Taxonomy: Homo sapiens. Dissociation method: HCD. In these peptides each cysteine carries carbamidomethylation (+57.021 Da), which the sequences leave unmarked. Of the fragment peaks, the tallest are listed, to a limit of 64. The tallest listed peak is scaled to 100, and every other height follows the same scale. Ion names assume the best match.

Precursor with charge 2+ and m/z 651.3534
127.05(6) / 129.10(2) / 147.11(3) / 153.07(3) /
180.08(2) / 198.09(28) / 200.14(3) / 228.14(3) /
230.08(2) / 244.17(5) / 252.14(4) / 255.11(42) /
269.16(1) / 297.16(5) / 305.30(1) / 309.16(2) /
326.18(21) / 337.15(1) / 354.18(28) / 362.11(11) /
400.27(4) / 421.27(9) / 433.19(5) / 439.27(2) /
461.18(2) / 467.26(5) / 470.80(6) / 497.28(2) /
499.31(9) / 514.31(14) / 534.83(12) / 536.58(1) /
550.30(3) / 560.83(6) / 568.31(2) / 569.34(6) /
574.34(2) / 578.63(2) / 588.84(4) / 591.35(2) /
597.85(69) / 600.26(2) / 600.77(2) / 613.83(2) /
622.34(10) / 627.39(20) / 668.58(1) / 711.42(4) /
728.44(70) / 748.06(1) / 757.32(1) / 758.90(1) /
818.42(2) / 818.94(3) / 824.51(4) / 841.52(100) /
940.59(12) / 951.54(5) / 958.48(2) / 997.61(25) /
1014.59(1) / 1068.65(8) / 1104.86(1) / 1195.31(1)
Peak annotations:
147.11 → y1 +K
244.17 → y2 +P
400.27 → y3 +R
514.31 → y4 +N
627.39 → y5 +L
728.44 → y6 +T
841.52 → y7 +I
421.27 → y7(2+)
940.59 → y8 +V
470.80 → y8(2+)
997.61 → y9 +G
499.31 → y9(2+)
362.11 → b3 +(+43.01)-CTG
461.18 → b4 +V
129.10 → y1-H2O
497.28 → y4-NH3
711.42 → y6-NH3
824.51 → y7-NH3
433.19 → a4
200.14 → internal-LN-CO
228.14 → internal-LN
Shortlist:
#1 (+43.01)-CTGVITLNRPK: high, 99%
PTMs: carbamylation on the N-terminus | Precursor error: +0.1 ppm | Matched intensity: 50% | Source protein: 3-hydroxyisobutyryl-CoA hydrolase, mitochondrial (HIBCH, Q6NVY1) | Residues: 45-55 | Protein's organism: Homo sapiens | Observed mass: 1300.692 Da